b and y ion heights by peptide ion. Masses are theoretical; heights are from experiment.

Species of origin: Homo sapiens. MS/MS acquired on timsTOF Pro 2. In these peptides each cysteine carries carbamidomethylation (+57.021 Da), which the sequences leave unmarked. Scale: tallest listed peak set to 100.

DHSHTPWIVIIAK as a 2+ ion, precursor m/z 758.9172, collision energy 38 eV
218.150 [26] "y2"
253.093 [41] "b2"
331.234 [47] "y3"
340.125 [72] "b3"
444.318 [33] "y4"
477.184 [24] "b4"
543.386 [6] "y5"
578.232 [100] "b5"
656.471 [6] "y6"
842.550 [17] "y7"
861.364 [19] "b7"
939.603 [59] "y8"
974.448 [26] "b8"
1040.650 [22] "y9"
1073.516 [43] "b9"
1177.709 [6] "y10"
1186.600 [13] "b10"
1264.741 [14] "y11"

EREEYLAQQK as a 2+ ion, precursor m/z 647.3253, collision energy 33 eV
403.230 [85] "y3"
544.236 [100] "b4"
707.299 [22] "b5"
820.384 [46] "b6"
891.421 [91] "b7"
1019.479 [57] "b8"

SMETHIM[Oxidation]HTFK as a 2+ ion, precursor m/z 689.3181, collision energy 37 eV
294.181 [100] "y2"
348.122 [100] "b3"
395.229 [76] "y3"
532.288 [85] "y4"
586.229 [96] "b5"
679.323 [59] "y5"
699.313 [78] "b6"
846.348 [52] "b7"

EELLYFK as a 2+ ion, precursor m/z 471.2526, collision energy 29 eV
259.092 [26] "b2"
294.181 [21] "y2"
372.177 [22] "b3"
457.245 [100] "y3"
485.261 [14] "b4"
570.329 [52] "y4"
683.413 [62] "y5"
812.455 [23] "y6"

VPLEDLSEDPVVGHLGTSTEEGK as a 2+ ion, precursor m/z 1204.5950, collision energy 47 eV
462.219 [45] "y4"
554.282 [80] "b5"
563.267 [49] "y5"
650.299 [100] "y6"
883.441 [76] "b8"
998.468 [43] "b9"
1115.533 [20] "y11"

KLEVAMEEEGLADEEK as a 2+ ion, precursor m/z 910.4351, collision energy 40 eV
371.229 [27] "b3"
405.198 [98] "y3"
470.297 [23] "b4"
541.334 [98] "b5"
591.262 [95] "y5"
704.346 [100] "y6"
761.368 [84] "y7"
801.417 [68] "b7"
1019.453 [23] "y9"
1059.503 [93] "b9"

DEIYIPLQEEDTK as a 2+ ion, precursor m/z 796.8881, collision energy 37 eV
245.077 [27] "b2"
358.161 [100] "b3"
363.187 [30] "y3"
492.230 [11] "y4"
521.224 [80] "b4"
621.273 [19] "y5"
634.308 [30] "b5"
749.331 [45] "y6"
862.415 [53] "y7"
959.468 [82] "y8"
1072.552 [39] "y9"

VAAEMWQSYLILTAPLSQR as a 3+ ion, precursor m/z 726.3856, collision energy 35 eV
390.210 [32] "y3"
503.294 [25] "y4"
600.346 [100] "y5"
671.383 [59] "y6"
688.312 [26] "b6"
772.431 [69] "y7"
885.515 [11] "y8"
998.599 [25] "y9"

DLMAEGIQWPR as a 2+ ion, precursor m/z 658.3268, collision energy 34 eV
229.118 [91] "b2"
272.172 [32] "y2"
360.159 [100] "b3"
431.196 [38] "b4"
458.251 [52] "y3"
560.238 [42] "b5"
586.310 [30] "y4"
617.260 [11] "b6"
699.394 [21] "y5"
756.415 [99] "y6"
858.403 [27] "b8"
885.458 [50] "y7"
956.495 [84] "y8"
1087.535 [22] "y9"
1141.535 [22] "b10"

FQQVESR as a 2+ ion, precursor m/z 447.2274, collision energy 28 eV
262.151 [21] "y2"
276.134 [33] "b2"
391.194 [40] "y3"
404.193 [40] "b3"
490.262 [90] "y4"
618.321 [100] "y5"
719.336 [17] "b6"
746.379 [38] "y6"

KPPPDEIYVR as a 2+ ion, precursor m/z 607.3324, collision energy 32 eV
226.155 [95] "b2"
323.208 [92] "b3"
550.335 [38] "y4"
679.377 [62] "y5"
777.414 [35] "b7"
794.404 [86] "y6"
891.457 [15] "y7"
988.510 [100] "y8"
1085.563 [33] "y9"

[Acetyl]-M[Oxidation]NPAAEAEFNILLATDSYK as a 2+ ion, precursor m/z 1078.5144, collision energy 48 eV
304.096 [100] "b2"
401.149 [100] "b3"
472.186 [41] "b4"
512.235 [78] "y4"
543.223 [48] "b5"
613.283 [65] "y5"
672.266 [20] "b6"
684.320 [19] "y6"
743.303 [69] "b7"
797.404 [46] "y7"
1246.541 [81] "b11"
1684.843 [24] "y15"

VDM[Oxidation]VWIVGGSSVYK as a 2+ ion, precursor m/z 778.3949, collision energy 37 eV
215.103 [17] "b2"
310.176 [40] "y2"
362.138 [100] "b3"
409.245 [13] "y3"
461.206 [61] "b4"
496.277 [38] "y4"
640.330 [38] "y6"
647.286 [27] "b5"
697.352 [58] "y7"
760.370 [49] "b6"
796.420 [91] "y8"
859.438 [5] "b7"
909.504 [13] "y9"
1060.513 [19] "b10"
1095.583 [12] "y10"

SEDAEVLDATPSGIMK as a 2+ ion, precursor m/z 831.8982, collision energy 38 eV
217.082 [20] "b2"
278.153 [14] "y2"
332.109 [54] "b3"
391.237 [3] "y3"
403.146 [38] "b4"
448.259 [20] "y4"
532.189 [100] "b5"
535.291 [16] "y5"
631.257 [83] "b6"
632.344 [81] "y6"
733.391 [30] "y7"
744.341 [36] "b7"
804.428 [35] "y8"
859.368 [3] "b8"
919.455 [47] "y9"
930.405 [14] "b9"
1031.453 [6] "b10"
1032.539 [43] "y10"
1131.608 [24] "y11"
1260.650 [6] "y12"